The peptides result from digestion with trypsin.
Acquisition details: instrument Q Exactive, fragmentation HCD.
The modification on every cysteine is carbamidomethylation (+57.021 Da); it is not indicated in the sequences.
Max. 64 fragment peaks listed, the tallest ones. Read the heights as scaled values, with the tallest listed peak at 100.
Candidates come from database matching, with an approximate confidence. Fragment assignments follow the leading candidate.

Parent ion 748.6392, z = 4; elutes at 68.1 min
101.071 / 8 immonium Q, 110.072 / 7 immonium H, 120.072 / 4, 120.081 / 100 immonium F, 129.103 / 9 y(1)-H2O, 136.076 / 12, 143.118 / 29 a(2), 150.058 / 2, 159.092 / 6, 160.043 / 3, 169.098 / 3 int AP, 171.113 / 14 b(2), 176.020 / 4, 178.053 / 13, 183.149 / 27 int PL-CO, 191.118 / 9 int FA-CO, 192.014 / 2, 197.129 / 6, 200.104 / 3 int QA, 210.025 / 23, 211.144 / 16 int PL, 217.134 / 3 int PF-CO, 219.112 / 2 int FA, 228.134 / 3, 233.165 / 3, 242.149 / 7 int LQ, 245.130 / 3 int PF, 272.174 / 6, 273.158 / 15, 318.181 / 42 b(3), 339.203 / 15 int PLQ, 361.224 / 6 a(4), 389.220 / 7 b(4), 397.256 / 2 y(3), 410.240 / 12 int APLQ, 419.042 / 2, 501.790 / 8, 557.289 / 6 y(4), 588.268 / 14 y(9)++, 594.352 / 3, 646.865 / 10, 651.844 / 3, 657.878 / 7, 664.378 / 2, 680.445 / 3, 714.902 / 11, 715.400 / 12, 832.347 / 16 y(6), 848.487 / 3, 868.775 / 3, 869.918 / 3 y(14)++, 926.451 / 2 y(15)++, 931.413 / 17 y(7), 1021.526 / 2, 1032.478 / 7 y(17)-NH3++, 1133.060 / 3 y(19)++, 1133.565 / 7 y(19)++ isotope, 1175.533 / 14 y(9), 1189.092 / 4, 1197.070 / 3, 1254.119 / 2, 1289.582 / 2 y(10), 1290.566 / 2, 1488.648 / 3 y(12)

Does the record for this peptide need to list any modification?
No reportable modification.

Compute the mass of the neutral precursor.
2990.528 Da, i.e. (m/z − 1.00728) × 4.

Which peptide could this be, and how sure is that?
GLFAPLQAIQTLHLAQNPFVCDCHLK - 99%